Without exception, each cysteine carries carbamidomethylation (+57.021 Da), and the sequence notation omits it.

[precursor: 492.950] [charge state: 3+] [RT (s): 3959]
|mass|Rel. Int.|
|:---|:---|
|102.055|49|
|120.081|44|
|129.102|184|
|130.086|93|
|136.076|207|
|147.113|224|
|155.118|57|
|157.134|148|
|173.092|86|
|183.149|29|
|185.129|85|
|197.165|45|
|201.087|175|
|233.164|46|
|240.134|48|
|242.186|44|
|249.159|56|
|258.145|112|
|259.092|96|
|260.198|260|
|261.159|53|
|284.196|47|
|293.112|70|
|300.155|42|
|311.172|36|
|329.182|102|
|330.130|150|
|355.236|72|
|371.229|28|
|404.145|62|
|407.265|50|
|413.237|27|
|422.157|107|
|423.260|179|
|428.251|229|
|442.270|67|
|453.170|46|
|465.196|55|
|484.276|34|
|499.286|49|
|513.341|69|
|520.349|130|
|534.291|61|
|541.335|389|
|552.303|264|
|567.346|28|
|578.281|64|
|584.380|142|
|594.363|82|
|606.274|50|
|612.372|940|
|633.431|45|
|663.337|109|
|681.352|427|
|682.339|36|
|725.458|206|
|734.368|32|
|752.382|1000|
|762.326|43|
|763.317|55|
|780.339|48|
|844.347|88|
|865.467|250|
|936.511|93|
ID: KEAVLALAEEYLK (near certain, 99%)
Modifications: none; Calculated monoisotopic mass: 1475.8235 Da; Matched intensity: 85%; Cleavages seen: 11 of 12; From protein: NMDA receptor-regulated protein 1 (SMACR_03026, A0A8S8ZTY5); Residues: 338-350; Species: Sordaria macrospora; Residues the ladder does not order: K1-E2
Peak labels: [(102.06, "immonium E"), (129.10, "y1-H2O"), (130.09, "y1-NH3"), (136.08, "immonium Y"), (147.11, "y1"), (157.13, "int(LA-CO)"), (173.09, "int(EA-CO)"), (185.13, "int(LA)"), (201.09, "int(EA)"), (240.13, "b2-H2O"), (242.19, "y2-H2O"), (258.15, "b2"), (259.09, "int(EE)"), (260.20, "y2"), (284.20, "int(AVL)"), (293.11, "int(EY)"), (300.16, "int(EAV)"), (311.17, "b3-H2O"), (329.18, "b3"), (330.13, "int(AEE)"), (355.24, "int(AVLA)"), (404.15, "int(EEY-H2O)"), (413.24, "int(EAVL)"), (422.16, "int(EEY)"), (423.26, "y3"), (428.25, "b4"), (513.34, "a5"), (534.29, "y4-H2O"), (541.34, "b5"), (552.30, "y4"), (584.38, "a6"), (594.36, "b6-H2O"), (612.37, "b6"), (663.34, "y5-H2O"), (681.35, "y5"), (725.46, "b7"), (734.37, "y6-H2O"), (752.38, "y6"), (865.47, "y7"), (936.51, "y8")]

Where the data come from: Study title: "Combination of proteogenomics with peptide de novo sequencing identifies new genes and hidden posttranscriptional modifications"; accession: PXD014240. Sample species: Sordaria macrospora. The sample: strain: R19027 (wild type); genotype: wild type; genome: PRJNA391581; material: mycelium; time: 7 days; medium: BMM liquid medium; method: trypsin digestion, pH 8. Cleavage enzyme: trypsin.